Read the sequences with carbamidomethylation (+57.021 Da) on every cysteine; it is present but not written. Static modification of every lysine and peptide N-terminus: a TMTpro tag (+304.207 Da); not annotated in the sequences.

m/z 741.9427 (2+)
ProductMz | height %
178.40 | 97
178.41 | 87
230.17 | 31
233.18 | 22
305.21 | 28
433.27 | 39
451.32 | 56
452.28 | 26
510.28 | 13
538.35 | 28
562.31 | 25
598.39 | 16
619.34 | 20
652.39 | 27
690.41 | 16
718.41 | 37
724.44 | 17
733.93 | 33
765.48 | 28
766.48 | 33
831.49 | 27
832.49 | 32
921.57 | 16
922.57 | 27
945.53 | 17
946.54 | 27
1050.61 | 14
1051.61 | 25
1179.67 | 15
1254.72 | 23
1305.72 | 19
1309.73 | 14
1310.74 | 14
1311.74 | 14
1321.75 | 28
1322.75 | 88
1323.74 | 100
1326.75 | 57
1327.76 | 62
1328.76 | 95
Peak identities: 451.32 y1 +K, 538.35 y2 +S, 652.39 y3 +N, 765.48 y4 +L, 921.57 y6 +GV, 1050.61 y7 +E, 433.27 b1 +Q, 562.31 b2 +E, 619.34 b3 +G, 718.41 b4 +V, 831.49 b5 +L, 945.53 b6 +N, 452.28 y6-H2O 2+, 690.41 a4, 305.21 whole tag
Best candidate: QEGVLNSK
Estimated probability: 0.99
Competing matches: nothing close
Formula: C52[13C]14H113N13[15N]4O20 | Share of listed intensity explained: 29% | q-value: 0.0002 | Protein's organism: Homo sapiens

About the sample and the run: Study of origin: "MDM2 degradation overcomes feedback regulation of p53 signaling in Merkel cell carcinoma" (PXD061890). Species: Homo sapiens. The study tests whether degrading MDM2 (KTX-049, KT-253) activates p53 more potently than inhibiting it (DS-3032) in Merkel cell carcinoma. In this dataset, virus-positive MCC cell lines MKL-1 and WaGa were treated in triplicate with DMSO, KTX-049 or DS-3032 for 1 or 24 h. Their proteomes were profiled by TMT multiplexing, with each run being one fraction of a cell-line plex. enzyme=trypsin. Recorded with HCD fragmentation (instrument: Orbitrap Fusion Lumos).